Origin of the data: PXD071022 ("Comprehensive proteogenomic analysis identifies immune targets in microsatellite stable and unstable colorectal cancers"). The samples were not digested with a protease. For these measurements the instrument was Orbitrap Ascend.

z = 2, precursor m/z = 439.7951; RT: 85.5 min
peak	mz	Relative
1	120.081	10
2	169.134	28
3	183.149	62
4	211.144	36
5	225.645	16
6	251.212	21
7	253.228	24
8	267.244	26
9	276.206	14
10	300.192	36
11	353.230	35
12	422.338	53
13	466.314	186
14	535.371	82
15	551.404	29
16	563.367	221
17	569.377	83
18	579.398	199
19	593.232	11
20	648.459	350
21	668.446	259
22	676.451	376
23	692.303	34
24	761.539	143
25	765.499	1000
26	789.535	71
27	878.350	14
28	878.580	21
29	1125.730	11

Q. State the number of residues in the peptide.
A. It has 8 residues.

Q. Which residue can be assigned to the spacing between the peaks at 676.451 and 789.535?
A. A residue mass of 113.084, that of leucine or isoleucine (L/I), matches the observed gap of 113.084.

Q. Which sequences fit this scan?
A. PLVRLPLA
Assignment confidence: fairly confident, 95%

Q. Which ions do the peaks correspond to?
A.
- b6+, 676.45
- a6+, 648.46
- y6+, 668.45
- b5+, 579.40
- b4+, 466.31
- a7+, 761.54
- y5+, 569.38
- b7+, 789.54
- a2+, 183.15
- b2+, 211.14
- y3+, 300.19
- a5+, 551.40
- p+, 878.58

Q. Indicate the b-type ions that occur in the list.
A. b2, b4, b5, b6 and b7.

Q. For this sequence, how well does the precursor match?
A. Error in ppm: +0.8 (calculated m/z 439.7947).

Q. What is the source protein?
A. Metastasis-associated protein MTA2 (MTA2, O94776), residues 511 to 518.

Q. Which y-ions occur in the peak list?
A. y3, y5 and y6.